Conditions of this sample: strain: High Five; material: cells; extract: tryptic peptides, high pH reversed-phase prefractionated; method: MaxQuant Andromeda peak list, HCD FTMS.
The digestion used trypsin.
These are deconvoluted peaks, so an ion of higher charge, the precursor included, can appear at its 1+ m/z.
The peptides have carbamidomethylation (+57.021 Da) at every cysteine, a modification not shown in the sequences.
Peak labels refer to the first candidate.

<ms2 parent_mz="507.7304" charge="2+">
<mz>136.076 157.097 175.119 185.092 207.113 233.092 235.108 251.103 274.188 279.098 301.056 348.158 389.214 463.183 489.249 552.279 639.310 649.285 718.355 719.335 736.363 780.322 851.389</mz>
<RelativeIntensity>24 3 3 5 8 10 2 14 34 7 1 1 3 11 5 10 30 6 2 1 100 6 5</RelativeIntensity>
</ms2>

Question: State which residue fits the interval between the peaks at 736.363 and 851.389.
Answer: Observed 115.026, residue mass 115.027, matched to aspartate (D).

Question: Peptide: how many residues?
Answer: Peptide length = 8 residues.

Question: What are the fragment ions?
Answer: 175.119 -> y1+ +R, 274.188 -> y2+ +V, 389.214 -> y3+ +D, 552.279 -> y4+ +Y, 639.310 -> y5+ +S, 736.363 -> y6+ +P, 851.389 -> y7+ +D, 279.098 -> b2+ +YD, 463.183 -> b4+ +PS, 718.355 -> y6-H2O+, 719.335 -> y6-NH3+, 251.103 -> a2+, 348.158 -> a3+, 157.097 -> internal PS-CO, 185.092 -> internal PS, 136.076 -> Y immonium

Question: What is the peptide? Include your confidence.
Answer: YDPSYDVR (99%)

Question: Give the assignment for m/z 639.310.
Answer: The m/z 639.310 peak is y5+, meaning the last 5 residues (SYDVR), charge 1+.

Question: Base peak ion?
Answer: m/z 736.363 is labelled y6+, which refers to the last 6 residues (PSYDVR), charge 1+.

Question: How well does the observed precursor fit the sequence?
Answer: We calculate m/z 507.7300, so the error is +0.8 ppm.

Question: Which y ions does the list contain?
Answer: y1, y2, y3, y4, y5, y6 and y7.